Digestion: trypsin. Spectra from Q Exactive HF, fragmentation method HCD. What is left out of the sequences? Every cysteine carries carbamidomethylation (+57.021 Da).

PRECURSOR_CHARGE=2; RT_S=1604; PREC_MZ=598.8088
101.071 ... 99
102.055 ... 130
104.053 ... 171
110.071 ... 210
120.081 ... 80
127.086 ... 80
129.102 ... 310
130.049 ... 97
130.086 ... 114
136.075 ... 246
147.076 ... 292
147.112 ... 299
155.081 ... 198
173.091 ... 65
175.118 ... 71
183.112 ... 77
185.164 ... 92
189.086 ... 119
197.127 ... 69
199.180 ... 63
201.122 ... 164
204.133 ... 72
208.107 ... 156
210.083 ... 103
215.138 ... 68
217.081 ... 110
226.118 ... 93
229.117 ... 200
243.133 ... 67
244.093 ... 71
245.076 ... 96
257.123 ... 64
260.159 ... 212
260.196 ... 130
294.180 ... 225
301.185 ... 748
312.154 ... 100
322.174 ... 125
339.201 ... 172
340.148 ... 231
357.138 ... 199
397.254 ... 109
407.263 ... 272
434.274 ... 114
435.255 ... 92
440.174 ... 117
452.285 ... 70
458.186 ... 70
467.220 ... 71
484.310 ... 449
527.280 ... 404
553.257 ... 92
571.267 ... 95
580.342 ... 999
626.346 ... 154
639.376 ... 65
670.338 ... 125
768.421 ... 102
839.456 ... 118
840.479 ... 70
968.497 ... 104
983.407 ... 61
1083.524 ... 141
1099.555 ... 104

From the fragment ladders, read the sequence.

A neutral mass of 1195.603 Da follows from the precursor at m/z 598.8088 with charge 2+.

y ions, from the C-terminus, starting at water plus a proton (19.018):
y1 147.112: +128.094 = K
y2 204.133: +57.021 = G
y3 301.185: +97.052 = P
y5 527.280: +226.095 = possibly E + P
y6 626.346: +99.066 = V
y8 840.479: +214.133 = possibly L/I + T
y? 1099.555: +259.076 = an open gap
From the end of the y ladder to the whole peptide (MH+): 97.06 = P

Beginning at a proton (1.007), read the b ions from the N-terminus:
b2 155.081: +154.074 = possibly G + P
b4 357.138: +202.057 = possibly D + S
b5 458.186: +101.048 = T
b6 571.267: +113.081 = L/I
b7 670.338: +99.071 = V

b 155.081 plus y 1099.555 differs from the neutral mass plus two protons by 57.02 = G

Result: PG[202.057 Da]TLV[226.095 Da]PGK, incomplete where a mass is shown. L is written for L/I.

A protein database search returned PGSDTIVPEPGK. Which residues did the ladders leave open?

The gap of 202.057 is SD, calculated 202.059.
The gap of 226.095 is PE, calculated 226.095.
Total: 1195.608 Da calculated, 1195.603 Da from the precursor.

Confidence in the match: 99%
Interpreted peaks:
- 147.112: y1 +K
- 204.133: y2 +G
- 301.185: y3 +P
- 527.280: y5 +PE
- 626.346: y6 +V
- 840.479: y8 +TI
- 1099.555: y11 +GSD
- 155.081: b2 +PG
- 357.138: b4 +SD
- 458.186: b5 +T
- 571.267: b6 +I
- 670.338: b7 +V
- 129.102: y1-H2O
- 130.086: y1-NH3
- 440.174: b5-H2O
- 553.257: b6-H2O
- 127.086: a2
- 102.055: immonium E